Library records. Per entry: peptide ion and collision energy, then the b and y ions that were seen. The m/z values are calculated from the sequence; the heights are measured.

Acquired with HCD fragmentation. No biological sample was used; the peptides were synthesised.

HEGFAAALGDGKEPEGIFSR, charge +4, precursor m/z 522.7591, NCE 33
175.119 90 y1
262.151 44 y2
267.109 79 b2
307.140 30 b6(2+)
324.130 20 b3
342.659 26 b7(2+)
403.214 34 y7(2+)
409.219 192 y3
471.199 81 b4
513.736 31 b11(2+)
522.303 21 y4
531.783 24 y9(2+)
542.236 243 b5
560.293 131 y10(2+)
579.325 220 y5
613.273 521 b6
617.807 68 y11(2+)
642.304 14 b13(2+)
646.318 363 y12(2+)
684.310 651 b7
702.859 103 y13(2+)
708.367 51 y6
738.378 34 y14(2+)
797.394 16 b8
805.420 1000 y7
934.463 300 y8
969.442 13 b10
1062.558 17 y9
1119.579 13 y10

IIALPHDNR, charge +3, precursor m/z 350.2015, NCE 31
175.119 170 y1
227.175 67 b2
271.128 162 y4(2+)
289.162 196 y2
298.213 18 b3
319.654 1000 y5(2+)
323.208 41 b6(2+)
376.196 52 y6(2+)
404.189 75 y3
411.714 129 y7(2+)
468.257 58 y8(2+)
541.248 122 y4
638.300 518 y5
751.385 37 y6
822.422 23 y7

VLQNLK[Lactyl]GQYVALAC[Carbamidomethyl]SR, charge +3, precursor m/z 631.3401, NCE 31
175.119 1000 y1
213.160 535 b2
262.151 143 y2
341.218 155 b3
384.734 74 b6(2+)
388.708 248 y7(2+)
413.245 390 b7(2+)
558.806 80 b9(2+)
568.345 254 b5
643.859 40 b11(2+)
677.340 15 y6
768.461 168 b6
776.408 22 y7
896.972 63 y15(2+)
939.472 121 y8
953.541 162 b8
1116.605 137 b9